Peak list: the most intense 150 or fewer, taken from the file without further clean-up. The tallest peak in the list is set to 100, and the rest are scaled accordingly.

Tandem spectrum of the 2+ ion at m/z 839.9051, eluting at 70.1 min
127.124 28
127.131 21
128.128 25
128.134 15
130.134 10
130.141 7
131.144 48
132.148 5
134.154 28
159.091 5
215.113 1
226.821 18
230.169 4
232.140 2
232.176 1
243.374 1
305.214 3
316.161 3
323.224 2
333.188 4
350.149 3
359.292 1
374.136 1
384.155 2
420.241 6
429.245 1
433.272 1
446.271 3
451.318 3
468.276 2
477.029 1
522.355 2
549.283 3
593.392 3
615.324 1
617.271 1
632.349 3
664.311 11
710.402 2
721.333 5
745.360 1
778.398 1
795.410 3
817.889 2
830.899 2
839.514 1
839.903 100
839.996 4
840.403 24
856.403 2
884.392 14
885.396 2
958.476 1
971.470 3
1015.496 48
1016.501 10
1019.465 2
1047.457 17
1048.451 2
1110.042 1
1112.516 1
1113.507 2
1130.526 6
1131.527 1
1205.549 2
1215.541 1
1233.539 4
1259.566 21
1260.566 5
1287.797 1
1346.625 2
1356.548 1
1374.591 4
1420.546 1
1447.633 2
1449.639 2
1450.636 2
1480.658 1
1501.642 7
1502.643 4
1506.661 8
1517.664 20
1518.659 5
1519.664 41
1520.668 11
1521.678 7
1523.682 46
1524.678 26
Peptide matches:
- [TMTpro]-DEDGYYWITGR (confidence 99%)
Modifications: a TMTpro tag on the N-terminus | Precursor error: -0.2 ppm | Explained intensity: 67% | Bonds covered: 9 of 10 | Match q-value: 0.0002 | Protein's organism: Bdellovibrio bacteriovorus | Order not fixed by the main ion series: G10-R11
Peak assignments: y2 (232.140), y3 (333.188), y4 (446.271), y5 (632.349), y6 (795.410), y7 (958.476), y8 (1015.496), y9 (1130.526), y10 (1259.566), b1 (420.241), b2 (549.283), b3 (664.311), b4 (721.333), b5 (884.392), b6 (1047.457), b7 (1233.539), b8 (1346.625), y2-NH3 (215.113), y3-NH3 (316.161), y4-NH3 (429.245), y5-NH3 (615.324), y9-H2O (1112.516), y9-NH3 (1113.507), a5 (856.403), a6 (1019.465), precursor-H2O 2+ (830.899), precursor 2+ (839.903), int. YW (350.149), int. GYY (384.155), immonium W (159.091), whole tag (305.214), tag reporter (127.124), tag reporter (127.131), tag reporter (128.128), tag reporter (128.134), tag reporter (130.134), tag reporter (130.141), tag reporter (131.144), tag reporter (132.148), tag reporter (134.154), precursor 2+ iso1 (840.403), b5 iso1 (885.396), y8 iso1 (1016.501), y9 iso1 (1131.527), y10 iso1 (1260.566)

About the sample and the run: The material is from Bdellovibrio bacteriovorus HD100. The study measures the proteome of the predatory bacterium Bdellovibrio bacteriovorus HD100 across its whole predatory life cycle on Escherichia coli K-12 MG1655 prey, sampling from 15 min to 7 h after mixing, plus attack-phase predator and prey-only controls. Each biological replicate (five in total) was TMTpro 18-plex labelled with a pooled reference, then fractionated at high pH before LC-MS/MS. Enzyme used for proteolysis: trypsin. Measurements were performed with Orbitrap Fusion Lumos as the instrument.